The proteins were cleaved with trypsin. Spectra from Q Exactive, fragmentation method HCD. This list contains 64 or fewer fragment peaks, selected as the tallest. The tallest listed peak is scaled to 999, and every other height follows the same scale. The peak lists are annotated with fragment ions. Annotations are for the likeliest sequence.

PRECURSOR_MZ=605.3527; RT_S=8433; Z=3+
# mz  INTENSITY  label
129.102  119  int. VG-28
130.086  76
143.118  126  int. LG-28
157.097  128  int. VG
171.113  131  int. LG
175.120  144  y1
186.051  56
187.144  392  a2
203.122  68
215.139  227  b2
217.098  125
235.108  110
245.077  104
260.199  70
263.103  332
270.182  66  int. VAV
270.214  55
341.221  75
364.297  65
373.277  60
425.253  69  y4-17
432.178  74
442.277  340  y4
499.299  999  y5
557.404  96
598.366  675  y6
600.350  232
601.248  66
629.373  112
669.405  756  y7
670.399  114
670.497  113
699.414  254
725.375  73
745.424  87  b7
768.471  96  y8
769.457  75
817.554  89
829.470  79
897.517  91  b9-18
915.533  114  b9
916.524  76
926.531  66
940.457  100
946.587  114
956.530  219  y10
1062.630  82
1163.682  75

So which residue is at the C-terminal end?
R, that is, arginine.

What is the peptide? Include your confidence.
TIQAFALLGMVAVGPAVR 0.99